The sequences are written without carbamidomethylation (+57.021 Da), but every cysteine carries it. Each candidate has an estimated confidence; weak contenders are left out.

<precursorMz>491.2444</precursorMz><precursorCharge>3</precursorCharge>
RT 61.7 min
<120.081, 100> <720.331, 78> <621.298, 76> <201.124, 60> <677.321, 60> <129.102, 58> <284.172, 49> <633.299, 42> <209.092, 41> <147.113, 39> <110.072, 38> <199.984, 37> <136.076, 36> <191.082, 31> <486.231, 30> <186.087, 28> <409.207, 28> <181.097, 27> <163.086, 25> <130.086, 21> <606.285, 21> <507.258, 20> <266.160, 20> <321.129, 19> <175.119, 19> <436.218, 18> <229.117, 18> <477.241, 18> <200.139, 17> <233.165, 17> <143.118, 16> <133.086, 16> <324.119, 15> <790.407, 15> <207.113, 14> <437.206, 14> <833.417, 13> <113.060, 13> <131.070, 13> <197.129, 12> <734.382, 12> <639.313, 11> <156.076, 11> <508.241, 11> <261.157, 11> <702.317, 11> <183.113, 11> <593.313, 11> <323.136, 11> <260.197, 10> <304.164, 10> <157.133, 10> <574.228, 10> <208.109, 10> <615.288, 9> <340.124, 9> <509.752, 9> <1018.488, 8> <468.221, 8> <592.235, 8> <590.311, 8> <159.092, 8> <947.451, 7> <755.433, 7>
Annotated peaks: {"147.113": "y1 +K", "284.172": "y2 +H", "486.231": "y4 +SD", "633.299": "y5 +F", "720.331": "y6 +S", "833.417": "y7 +I", "947.451": "y8 +N", "1018.488": "y9 +A", "509.752": "y9 2+", "639.313": "b6", "129.102": "y1-H2O", "130.086": "y1-NH3", "266.160": "y2-H2O", "468.221": "y4-H2O", "615.288": "y5-H2O", "702.317": "y6-H2O", "208.109": "b2-H2O", "209.092": "b2-NH3", "323.136": "b3-H2O", "324.119": "b3-NH3", "436.218": "b4-H2O", "437.206": "b4-NH3", "507.258": "b5-H2O", "508.241": "b5-NH3", "621.298": "b6-H2O", "734.382": "b7-H2O", "183.113": "internal IS-H2O", "186.087": "internal AN", "201.124": "internal IS", "229.117": "internal DI", "340.124": "internal SDH", "110.072": "immonium H", "120.081": "immonium F"}
Candidates, best first: {"QPDIANISFSDHK": "firm"}
PTMs: none | Elemental formula: C64H98N18O22 | Precursor error: +0.7 ppm | Explained intensity: 62% | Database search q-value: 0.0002 | Protein match: Cleavage stimulation factor subunit 1 (GEV33_003192, A0A8J6HRP0) | Residues: 87-99 | Species: Tenebrio molitor | Stretches of unproven order: Q1-I4, S10-D11

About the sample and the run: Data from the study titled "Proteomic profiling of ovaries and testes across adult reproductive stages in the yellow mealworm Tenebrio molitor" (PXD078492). Species sampled: Tenebrio molitor. The study profiles the proteomes of adult yellow mealworm gonads to follow reproductive ageing. Ovaries and testes were taken from one eclosion cohort at 1, 20 and 50 days after eclosion: newly emerged adults, peak oviposition and post-peak. The sample: material: ovary; time: 1 days post-eclosion. Protein cleavage by trypsin. Measured on Q Exactive HF (HCD).